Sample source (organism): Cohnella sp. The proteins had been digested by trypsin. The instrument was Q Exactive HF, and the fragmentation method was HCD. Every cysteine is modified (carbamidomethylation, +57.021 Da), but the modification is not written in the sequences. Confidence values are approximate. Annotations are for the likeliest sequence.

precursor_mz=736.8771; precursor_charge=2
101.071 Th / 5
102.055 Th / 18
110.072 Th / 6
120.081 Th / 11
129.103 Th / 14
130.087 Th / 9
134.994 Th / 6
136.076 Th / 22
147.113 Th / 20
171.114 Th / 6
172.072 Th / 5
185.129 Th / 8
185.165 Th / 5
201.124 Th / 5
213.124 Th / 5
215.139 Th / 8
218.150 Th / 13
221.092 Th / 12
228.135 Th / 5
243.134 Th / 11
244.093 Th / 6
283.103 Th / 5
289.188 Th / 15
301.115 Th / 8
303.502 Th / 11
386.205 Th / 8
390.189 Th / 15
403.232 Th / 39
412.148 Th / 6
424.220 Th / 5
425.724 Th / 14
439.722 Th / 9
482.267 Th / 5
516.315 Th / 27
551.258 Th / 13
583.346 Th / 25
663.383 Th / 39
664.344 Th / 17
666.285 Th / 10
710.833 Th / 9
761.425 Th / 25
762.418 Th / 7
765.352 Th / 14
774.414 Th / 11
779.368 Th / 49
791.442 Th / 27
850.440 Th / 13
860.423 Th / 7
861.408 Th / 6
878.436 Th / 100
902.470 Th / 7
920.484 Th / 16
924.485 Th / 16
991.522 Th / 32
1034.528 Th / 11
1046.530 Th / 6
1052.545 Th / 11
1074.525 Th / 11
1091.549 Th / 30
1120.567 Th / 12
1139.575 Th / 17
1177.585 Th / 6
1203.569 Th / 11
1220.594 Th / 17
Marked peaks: 147.113 -> y1 +K; 761.425 -> y7; 924.485 -> y8 +Y; 1052.545 -> y10 +GA; 1139.575 -> y11 +S; 221.092 -> b2 +YG; 129.103 -> y1-H2O; 130.087 -> y1-NH3; 1034.528 -> y10-H2O; 102.055 -> E immonium; 120.081 -> F immonium; 136.076 -> Y immonium
Top hit: YGLSGAYPAAEFVK (prob. 90%)
Modified residues: none; Error: +3.3 ppm; Intensity explained: 20%; Protein match: DsbA family oxidoreductase (KB449_35070, A0ABT6TTP0); Protein positions: 189-202; Order not shown by the fragments: Y1-G2, G5-A6, P8-V13
Probably mixed in: LGEHNIDVLEGNEQFINAAK [z=3] - 171.114 -> b2; 218.150 -> y2; 289.188 -> y3; 403.232 -> y4; 516.315 -> y5; 551.258 -> b5; 663.383 -> y6; 664.344 -> b6; 779.368 -> b7; 791.442 -> y7; 878.436 -> b8; 920.484 -> y8; 991.522 -> b9; 1091.549 -> y10; 1120.567 -> b10; 1177.585 -> b11; 1220.594 -> y11